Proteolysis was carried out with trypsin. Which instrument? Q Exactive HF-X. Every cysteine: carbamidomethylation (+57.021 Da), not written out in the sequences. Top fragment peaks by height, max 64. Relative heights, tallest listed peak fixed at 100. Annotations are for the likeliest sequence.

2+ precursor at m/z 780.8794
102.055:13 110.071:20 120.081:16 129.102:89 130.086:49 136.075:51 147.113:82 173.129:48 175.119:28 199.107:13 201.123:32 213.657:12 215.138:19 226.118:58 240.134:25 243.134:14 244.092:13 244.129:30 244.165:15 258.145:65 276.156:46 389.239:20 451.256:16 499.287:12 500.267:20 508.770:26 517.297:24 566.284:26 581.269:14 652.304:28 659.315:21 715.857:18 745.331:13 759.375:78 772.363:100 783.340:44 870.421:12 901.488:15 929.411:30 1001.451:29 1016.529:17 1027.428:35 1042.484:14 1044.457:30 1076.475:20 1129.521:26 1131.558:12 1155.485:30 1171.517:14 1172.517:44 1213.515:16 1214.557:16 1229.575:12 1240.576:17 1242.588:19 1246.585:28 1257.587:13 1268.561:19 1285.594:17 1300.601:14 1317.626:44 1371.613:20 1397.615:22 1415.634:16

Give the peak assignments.
147.113 -> y1 +K; 276.156 -> y2 +E; 389.239 -> y3 +L; 517.297 -> y4 +Q; 451.256 -> y7++ +RID; 1016.529 -> y8 +D; 508.770 -> y8++; 1131.558 -> y9 +D; 566.284 -> y9++; 1246.585 -> y10 +D; 1317.626 -> y11 +A; 659.315 -> y11++; 715.857 -> y12++ +I; 244.129 -> b2 +(carb)-SI; 1044.457 -> b9; 1172.517 -> b10 +Q; 1285.594 -> b11 +L; 129.102 -> y1-H2O; 130.086 -> y1-NH3; 258.145 -> y2-H2O; 499.287 -> y4-H2O; 500.267 -> y4-NH3; 1229.575 -> y10-NH3; 1300.601 -> y11-NH3; 226.118 -> b2-H2O; 1027.428 -> b9-NH3; 1155.485 -> b10-NH3; 1268.561 -> b11-NH3; 1397.615 -> b12-NH3; 772.363 -> prec-NH3++; 215.138 -> LE-CO internal; 243.134 -> LE internal; 244.092 -> DQ internal; 102.055 -> imm. E

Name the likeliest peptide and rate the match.
(carb)-SIADDDRIDQLEK - 0.90